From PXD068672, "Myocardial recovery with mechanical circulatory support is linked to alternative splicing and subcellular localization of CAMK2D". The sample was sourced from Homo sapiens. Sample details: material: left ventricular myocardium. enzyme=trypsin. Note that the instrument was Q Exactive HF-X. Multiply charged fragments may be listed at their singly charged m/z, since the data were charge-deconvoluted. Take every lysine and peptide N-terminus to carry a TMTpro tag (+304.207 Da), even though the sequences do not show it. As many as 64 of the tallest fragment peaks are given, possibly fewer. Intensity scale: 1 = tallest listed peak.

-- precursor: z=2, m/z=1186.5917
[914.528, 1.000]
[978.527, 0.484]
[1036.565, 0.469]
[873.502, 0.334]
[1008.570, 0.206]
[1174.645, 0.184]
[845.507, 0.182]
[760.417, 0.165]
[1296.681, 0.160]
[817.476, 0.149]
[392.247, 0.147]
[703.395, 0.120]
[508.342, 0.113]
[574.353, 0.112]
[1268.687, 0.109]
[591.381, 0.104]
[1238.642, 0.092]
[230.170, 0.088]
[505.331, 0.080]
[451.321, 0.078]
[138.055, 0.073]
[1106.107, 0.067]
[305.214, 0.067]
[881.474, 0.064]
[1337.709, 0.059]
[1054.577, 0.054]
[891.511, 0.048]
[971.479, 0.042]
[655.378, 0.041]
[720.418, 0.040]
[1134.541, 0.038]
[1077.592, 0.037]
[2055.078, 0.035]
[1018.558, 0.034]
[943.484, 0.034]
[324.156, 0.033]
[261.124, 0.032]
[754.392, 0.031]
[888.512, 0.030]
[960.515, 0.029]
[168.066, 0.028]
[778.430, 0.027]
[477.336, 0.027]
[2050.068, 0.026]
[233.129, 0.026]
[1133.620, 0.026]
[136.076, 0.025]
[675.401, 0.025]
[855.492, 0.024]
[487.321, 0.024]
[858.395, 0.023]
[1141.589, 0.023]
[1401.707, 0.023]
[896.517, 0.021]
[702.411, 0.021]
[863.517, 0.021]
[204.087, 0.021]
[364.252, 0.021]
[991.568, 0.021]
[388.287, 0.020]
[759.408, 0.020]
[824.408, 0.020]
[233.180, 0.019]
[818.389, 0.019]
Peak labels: 451.321 is y1, 508.342 is y2, 655.378 is y3, 881.474 is y5, 978.527 is y6, 1141.589 is y7, 1238.642 is y8, 1401.707 is y9, 392.247 is b1, 505.331 is b2, 858.395 is b5, 971.479 is b6, 1134.541 is b7, 591.381 is y3-CH4SO, 720.418 is y4-CH4SO, 817.476 is y5-CH4SO, 914.528 is y6-CH4SO, 960.515 is y6-H2O, 1077.592 is y7-CH4SO, 1174.645 is y8-CH4SO, 1337.709 is y9-CH4SO, 487.321 is b2-H2O, 574.353 is b3-H3PO4, 703.395 is b4-H3PO4, 760.417 is b5-H3PO4, 873.502 is b6-H3PO4, 1036.565 is b7-H3PO4, 1133.620 is b8-H3PO4, 1296.681 is b9-H3PO4, 364.252 is a1, 477.336 is a2, 943.484 is a6, 233.129 is int YP-CO, 261.124 is int YP, 324.156 is int PPE, 136.076 is immonium Y, 305.214 is tag ion
Call: SLS[Phospho]EGLYPYPPEM[Oxidation]GK
Confidence in the match: confident
Runners-up: none
Calculated monoisotopic mass: 2371.1668 Da; Error: +0.9 ppm; Bond coverage: 11 of 14; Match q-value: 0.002; Source protein: Tensin-2 (TNS2, Q63HR2); Residues: 646-660; Taxon: Homo sapiens; Precursor neutral mass: 2371.169 Da